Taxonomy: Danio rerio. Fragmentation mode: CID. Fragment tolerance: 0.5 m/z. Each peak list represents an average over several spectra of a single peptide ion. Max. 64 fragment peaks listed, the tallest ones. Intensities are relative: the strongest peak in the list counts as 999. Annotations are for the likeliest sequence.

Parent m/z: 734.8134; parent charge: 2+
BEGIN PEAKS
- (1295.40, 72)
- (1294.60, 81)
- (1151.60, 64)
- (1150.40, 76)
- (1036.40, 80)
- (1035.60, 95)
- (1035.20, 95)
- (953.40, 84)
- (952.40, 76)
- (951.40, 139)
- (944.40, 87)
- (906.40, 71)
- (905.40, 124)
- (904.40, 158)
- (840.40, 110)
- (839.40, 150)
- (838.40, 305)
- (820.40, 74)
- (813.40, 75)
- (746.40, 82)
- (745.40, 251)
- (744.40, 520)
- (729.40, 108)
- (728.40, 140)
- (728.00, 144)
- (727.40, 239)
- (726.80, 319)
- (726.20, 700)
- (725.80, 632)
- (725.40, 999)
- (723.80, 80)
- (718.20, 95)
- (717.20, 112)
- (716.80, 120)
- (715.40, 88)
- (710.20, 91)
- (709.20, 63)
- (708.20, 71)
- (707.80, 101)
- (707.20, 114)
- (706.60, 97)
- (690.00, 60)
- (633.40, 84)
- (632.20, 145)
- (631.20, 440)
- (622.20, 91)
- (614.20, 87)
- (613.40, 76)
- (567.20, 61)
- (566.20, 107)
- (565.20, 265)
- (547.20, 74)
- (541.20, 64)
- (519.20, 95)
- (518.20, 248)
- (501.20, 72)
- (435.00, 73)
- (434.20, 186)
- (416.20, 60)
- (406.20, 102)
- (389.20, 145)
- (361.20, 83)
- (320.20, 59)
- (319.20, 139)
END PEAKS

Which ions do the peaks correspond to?
y3 at 319.20, y4 at 434.20, y5 at 565.20, y6 at 725.40, y7 at 838.40, y8 at 951.40, y10²⁺ at 622.20, b3 at 389.20, b4 at 518.20, b5 at 631.20, b6 at 744.40, b7 at 904.40, b9 at 1150.40, b11 at 1294.60, y4-H2O at 416.20, y5-H2O at 547.20, y7-H2O at 820.40, b4-NH3 at 501.20, b5-NH3 at 614.20, a3 at 361.20, prec-H2O²⁺ at 725.80, b4 isotope at 519.20, y5 isotope at 566.20, b5 isotope at 632.20, b6 isotope at 745.40, y7 isotope at 839.40, y8 isotope at 952.40, b9 isotope at 1151.60, b11 isotope at 1295.40

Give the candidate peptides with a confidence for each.
Q(pyro)NYELLC(cam)MDGSR (99%)

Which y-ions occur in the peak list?
y3, y4, y5, y6, y7, y8 and y10.

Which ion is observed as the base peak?
What appears at m/z 725.40 is y6, namely the last 6 residues (CMDGSR), charge 1+.

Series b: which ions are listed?
b3, b4, b5, b6, b7, b9 and b11.